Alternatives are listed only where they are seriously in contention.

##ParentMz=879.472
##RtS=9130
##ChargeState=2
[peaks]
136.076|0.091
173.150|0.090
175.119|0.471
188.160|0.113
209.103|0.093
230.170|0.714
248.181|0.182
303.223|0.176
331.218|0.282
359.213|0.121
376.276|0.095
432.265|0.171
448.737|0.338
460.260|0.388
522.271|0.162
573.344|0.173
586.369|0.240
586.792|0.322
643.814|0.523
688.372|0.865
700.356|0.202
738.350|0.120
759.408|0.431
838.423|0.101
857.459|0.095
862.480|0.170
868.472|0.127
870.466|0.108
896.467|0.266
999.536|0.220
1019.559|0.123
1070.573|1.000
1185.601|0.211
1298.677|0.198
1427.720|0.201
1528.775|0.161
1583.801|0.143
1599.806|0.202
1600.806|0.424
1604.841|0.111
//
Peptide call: [+229.1629]-TELDAHFENLLAR
ID confidence: 99%
Also possible: -
Modified residues: a TMT 6/10/11-plex tag on the N-terminus
Theoretical neutral mass: 1756.9311 Da
Intensity explained: 79%
Backbone bonds with an ion: 11 of 12
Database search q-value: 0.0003
Protein match: Endophilin-B2 (SH3GLB2, Q9NR46)
Location: 33-45
Neutral mass: 1756.929 Da
Residues the ladder does not order: L11-A12
Peak annotations:
y1: 175.119
y5: 586.369
y7: 862.480
y8: 999.536
y9: 1070.573
y10: 1185.601
y11: 1298.677
y12: 1427.720
b1: 331.218
b2: 460.260
b3: 573.344
b4: 688.372
b5: 759.408
b6: 896.467
b6^2: 448.737
b7^2: 522.271
b8^2: 586.792
b9^2: 643.814
b10^2: 700.356
a1: 303.223
a2: 432.265
a6: 868.472
parent-18^2: 870.466
int AH: 209.103
tag ion: 230.170

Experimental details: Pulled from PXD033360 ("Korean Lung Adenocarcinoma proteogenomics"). Organism: Homo sapiens. Conditions of this sample: material: lung tissue; clinical group: never-smoker lung adenocarcinoma without EGFR or ALK alteration; extract: tryptic peptides, high-pH reversed-phase fraction, global proteome; fraction: 12. Digested with trypsin. Note that the data were acquired on Q Exactive with HCD fragmentation.